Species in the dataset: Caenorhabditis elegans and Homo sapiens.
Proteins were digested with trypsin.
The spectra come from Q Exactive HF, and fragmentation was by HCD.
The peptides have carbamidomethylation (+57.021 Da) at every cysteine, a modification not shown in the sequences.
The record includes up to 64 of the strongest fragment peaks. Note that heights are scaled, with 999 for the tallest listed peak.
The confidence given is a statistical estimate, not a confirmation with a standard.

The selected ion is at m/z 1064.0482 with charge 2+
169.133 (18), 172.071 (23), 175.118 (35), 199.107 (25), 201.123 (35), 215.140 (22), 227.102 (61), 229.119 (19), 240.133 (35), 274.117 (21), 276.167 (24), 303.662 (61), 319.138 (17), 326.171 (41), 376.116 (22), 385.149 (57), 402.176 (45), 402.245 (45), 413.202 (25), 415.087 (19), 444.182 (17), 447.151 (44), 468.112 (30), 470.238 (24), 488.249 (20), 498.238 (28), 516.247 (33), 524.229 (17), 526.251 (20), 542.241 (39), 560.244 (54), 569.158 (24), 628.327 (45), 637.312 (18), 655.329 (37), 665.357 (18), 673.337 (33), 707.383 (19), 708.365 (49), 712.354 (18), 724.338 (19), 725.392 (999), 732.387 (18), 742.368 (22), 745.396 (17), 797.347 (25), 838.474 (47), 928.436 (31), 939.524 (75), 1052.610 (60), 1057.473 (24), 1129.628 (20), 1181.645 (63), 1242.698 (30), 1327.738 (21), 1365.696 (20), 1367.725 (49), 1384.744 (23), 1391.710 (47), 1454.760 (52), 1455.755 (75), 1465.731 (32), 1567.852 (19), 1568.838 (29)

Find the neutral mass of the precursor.
The neutral mass is 2126.082 Da, from (m/z − 1.00728) × 2.

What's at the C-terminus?
That is arginine (R).

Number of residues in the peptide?
It contains 18 residues.

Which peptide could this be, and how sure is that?
DLTTELSWELTIPPEVQR (confidence 99%)

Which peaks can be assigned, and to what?
  175.118 y1
  199.107 int PE-CO
  201.123 a2
  215.140 int LT
  227.102 int PE
  229.119 b2
  274.117 int SW
  326.171 int PEV
  402.245 y3
  413.202 b4-H2O
  516.247 int ELSW
  542.241 b5-H2O
  655.329 b6-H2O
  673.337 b6
  707.383 y6-H2O
  708.365 y6-NH3
  725.392 y6
  742.368 b7-H2O
  838.474 y7
  928.436 b8-H2O
  939.524 y8
  1052.610 y9
  1057.473 b9-H2O
  1181.645 y10
  1367.725 y11
  1454.760 y12
  1455.755 y12 iso1
  1567.852 y13

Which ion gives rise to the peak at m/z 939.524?
The peak at m/z 939.524 is y8: the last 8 residues (TIPPEVQR), charge 1+.

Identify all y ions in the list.
y1, y3, y6, y7, y8, y9, y10, y11, y12 and y13.

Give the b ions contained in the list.
b2 and b6.